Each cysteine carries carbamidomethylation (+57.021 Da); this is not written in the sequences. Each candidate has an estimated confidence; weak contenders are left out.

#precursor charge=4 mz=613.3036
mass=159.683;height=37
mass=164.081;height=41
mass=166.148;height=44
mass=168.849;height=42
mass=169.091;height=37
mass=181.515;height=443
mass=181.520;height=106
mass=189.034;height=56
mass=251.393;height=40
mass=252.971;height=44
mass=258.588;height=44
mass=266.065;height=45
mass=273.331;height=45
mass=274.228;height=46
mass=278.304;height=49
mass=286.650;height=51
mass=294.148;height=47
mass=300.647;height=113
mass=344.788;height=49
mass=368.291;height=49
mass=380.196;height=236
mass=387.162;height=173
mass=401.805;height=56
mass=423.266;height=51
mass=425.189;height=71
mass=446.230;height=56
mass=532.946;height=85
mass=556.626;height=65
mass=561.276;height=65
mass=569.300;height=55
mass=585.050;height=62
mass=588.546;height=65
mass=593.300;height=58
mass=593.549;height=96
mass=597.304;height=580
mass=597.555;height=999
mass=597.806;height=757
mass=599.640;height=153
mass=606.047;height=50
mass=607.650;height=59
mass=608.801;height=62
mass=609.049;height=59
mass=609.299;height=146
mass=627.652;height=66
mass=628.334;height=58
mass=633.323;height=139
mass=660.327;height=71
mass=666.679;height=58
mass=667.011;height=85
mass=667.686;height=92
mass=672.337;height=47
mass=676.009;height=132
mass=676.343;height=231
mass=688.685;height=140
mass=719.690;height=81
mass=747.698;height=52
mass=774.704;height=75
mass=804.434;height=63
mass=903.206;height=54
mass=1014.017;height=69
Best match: DRDGRPAVRDPTFLAETQMM[Oxidation]K
Assignment confidence: 80%
Alternative assignments: DRDGRPAVRDPTFLAETQM[Oxidation]MK (10%)
Source protein: Uncharacterized protein (CHLRE_02g095149v5, A0A2K3E1X6); Protein positions: 170-190; Taxon: Chlamydomonas reinhardtii
Peak assignments (best match): y2 at 294.15, b5(2+) at 300.65, b10(3+) at 380.20, b3 at 387.16, y3 at 425.19, b12(3+) at 446.23, b14(3+) at 532.95, b15(3+) at 556.63, b10-NH3(2+) at 561.28, precursor-CH4SO(4+) at 597.30, precursor-CH4SO(4+) iso1 at 597.56, precursor-CH4SO(4+) iso2 at 597.81, b16(3+) at 599.64, precursor-H2O(4+) at 608.80, precursor-NH3(4+) at 609.05, precursor-NH3(4+) iso1 at 609.30, b17(3+) at 633.32, b12-NH3(2+) at 660.33, b18(3+) at 676.01, b18(3+) iso1 at 676.34, y18(3+) at 688.69, b19(3+) at 719.69

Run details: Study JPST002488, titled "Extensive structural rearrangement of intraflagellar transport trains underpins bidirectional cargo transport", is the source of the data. Sample organism: Chlamydomonas reinhardtii. Sample conditions: strain: CC-4422 (dhc1b-3, mt+); genotype: dhc1b-3 temperature-sensitive dynein-2 heavy chain mutant; material: cilia; treatment: 34 °C for 10 hours, in situ DSSO cross-linking; medium: Tris-acetate-phosphate (TAP); extract: DSSO cross-linked peptides, size exclusion chromatography fraction; fraction: SEC C4. The protease here was trypsin. Mass spectrometer: Orbitrap Eclipse.